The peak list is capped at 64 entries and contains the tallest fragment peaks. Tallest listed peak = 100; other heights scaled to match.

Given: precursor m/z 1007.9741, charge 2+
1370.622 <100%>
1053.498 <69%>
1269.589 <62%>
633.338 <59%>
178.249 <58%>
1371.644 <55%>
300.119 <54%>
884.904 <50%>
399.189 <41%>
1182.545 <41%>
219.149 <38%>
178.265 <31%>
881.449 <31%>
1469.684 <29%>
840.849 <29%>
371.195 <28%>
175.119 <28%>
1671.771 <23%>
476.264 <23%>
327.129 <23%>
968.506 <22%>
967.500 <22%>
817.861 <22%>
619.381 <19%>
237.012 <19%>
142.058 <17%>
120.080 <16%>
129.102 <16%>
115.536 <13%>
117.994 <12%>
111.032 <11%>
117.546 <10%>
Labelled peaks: 175.119 (y1 +R), 633.338 (y5), 881.449 (y7 +TF), 1053.498 (y9 +GD), 1182.545 (y10 +E), 1269.589 (y11 +S), 1370.622 (y12 +T), 1469.684 (y13 +V), 1671.771 (y15 +SD), 884.904 (y16(2+) +P), 219.149 (a2), 300.119 (int. PSD), 399.189 (int. VPSD), 120.080 (imm F)
Peptide: FVPSDVTSEGDTFPFVDR
Chance of being right: 0.99
Competing matches: nothing close
Modifications: none
Calculated monoisotopic mass: 2013.9320 Da
Mass error: +0.8 ppm
Explained intensity: 60%
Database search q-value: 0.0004
Order not shown by the fragments: F1-V2, S4-D5, G10-D11, T12-F13, P14-D17

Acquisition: Sample details: organism: Saccharomyces cerevisiae. The peptides result from digestion with trypsin. The fragmentation method was HCD.